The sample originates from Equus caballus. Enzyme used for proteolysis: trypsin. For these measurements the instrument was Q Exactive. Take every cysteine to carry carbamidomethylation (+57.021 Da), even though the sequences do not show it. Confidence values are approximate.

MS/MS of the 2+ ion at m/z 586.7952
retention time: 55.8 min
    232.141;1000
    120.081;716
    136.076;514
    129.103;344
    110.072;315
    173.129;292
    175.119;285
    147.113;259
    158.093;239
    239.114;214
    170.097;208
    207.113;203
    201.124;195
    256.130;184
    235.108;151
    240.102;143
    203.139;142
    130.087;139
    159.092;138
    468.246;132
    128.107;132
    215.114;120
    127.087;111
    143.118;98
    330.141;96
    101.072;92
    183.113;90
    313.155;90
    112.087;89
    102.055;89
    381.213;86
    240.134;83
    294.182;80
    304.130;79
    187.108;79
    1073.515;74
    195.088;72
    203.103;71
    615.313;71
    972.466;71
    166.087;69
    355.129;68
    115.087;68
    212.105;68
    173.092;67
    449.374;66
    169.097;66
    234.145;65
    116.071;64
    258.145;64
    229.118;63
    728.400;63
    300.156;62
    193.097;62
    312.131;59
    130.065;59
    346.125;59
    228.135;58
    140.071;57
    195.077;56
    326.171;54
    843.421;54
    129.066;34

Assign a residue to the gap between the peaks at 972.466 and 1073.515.
With a residue mass of 101.048, threonine (T) matches the gap of 101.049.

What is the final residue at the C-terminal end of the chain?
Lysine, written K.

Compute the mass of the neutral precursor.
Computed: 1171.576 Da. Method: (m/z − 1.00728) × 2.

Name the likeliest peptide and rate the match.
VTEDLFSSFK (confidence 99%)

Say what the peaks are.
120.081: immonium F, 129.103: y1-H2O+, 173.129: a2+, 147.113: y1+, 201.124: b2+, 130.087: y1-NH3+, 468.246: y4+, 183.113: b2-H2O+, 102.055: immonium E, 381.213: y3+, 294.182: y2+, 1073.515: y9+, 615.313: y5+, 972.466: y8+, 728.400: y6+, 346.125: TED internal, 843.421: y7+